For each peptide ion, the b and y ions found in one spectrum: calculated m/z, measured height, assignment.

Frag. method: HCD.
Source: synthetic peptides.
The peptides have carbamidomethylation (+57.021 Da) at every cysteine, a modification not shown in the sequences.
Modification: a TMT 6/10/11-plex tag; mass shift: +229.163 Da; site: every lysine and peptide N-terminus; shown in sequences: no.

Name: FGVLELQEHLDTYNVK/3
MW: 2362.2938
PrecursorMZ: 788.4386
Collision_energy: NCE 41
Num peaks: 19
376.276 679 y1
434.260 200 b2
475.344 240 y2
533.328 500 b3
589.387 240 y3
609.838 20 y8++
641.853 90 b9++
646.413 440 b4
752.450 160 y4
755.909 70 b11++
775.455 999 b5
806.433 20 b12++
853.498 200 y5
888.539 340 b6
968.525 220 y6
1016.598 290 b7
1081.609 110 y7
1145.640 270 b8
1218.668 30 y8

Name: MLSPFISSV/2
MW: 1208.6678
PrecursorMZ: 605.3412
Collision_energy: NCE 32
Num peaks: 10
118.086 60 y1
205.118 250 y2
292.150 90 y3
361.211 40 b1
405.234 10 y4
474.295 80 b2
561.327 370 b3
805.448 999 b5
918.532 270 b6
1005.564 110 b7

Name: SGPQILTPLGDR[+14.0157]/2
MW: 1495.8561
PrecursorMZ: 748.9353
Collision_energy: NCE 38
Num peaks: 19
189.135 999 y1
304.162 40 y2
317.202 410 b1
361.183 40 y3
374.224 290 b2
393.229 10 y7++
471.276 20 b3
571.320 270 y5
599.335 410 b4
672.367 90 y6
712.419 330 b5
785.452 110 y7
825.503 170 b6
898.536 60 y8
926.551 130 b7
1026.594 10 y9
1123.647 40 y10
1180.668 40 y11
1308.736 20 b11